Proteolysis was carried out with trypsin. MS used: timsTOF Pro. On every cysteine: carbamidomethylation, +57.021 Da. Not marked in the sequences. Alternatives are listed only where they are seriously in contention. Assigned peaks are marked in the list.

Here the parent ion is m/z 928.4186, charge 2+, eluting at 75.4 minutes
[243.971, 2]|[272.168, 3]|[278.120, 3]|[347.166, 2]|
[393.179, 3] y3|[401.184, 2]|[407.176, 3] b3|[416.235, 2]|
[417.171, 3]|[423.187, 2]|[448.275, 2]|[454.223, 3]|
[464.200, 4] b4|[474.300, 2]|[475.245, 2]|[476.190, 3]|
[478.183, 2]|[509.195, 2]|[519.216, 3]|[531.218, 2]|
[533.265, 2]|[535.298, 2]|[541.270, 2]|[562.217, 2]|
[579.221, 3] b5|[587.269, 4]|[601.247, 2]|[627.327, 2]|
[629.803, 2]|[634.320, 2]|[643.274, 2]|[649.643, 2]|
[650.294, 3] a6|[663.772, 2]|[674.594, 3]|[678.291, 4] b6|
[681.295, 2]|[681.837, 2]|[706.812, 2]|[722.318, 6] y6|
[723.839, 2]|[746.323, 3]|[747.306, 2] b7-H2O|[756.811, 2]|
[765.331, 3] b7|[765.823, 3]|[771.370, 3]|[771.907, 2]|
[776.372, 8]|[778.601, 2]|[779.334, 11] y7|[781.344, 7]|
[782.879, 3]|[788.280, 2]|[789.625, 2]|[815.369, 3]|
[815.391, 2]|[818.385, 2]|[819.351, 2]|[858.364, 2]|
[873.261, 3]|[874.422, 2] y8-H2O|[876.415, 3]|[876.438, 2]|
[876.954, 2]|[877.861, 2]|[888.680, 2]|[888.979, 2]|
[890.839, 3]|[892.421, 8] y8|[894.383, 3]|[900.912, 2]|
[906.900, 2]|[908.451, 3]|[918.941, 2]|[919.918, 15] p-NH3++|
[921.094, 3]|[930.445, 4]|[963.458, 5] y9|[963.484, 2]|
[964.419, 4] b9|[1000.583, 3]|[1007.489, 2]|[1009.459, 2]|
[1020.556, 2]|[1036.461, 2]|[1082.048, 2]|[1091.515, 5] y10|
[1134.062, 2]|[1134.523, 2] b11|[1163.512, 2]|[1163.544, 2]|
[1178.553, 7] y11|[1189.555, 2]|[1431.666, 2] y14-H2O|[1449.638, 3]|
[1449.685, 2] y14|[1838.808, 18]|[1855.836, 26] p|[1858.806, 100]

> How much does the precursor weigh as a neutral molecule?
1854.823 Da = 2 × (m/z − 1.00728).

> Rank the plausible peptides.
  FCVGDVSQALGPTMDMK, probability 0.99

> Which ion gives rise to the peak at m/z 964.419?
That's b9 at m/z 964.419, in other words the first 9 residues (FCVGDVSQA), charge 1+.

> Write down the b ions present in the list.
b3, b4, b5, b6, b7, b9 and b11.

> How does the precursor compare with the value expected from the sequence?
The error is -4.7 ppm relative to the theoretical m/z of 928.4230.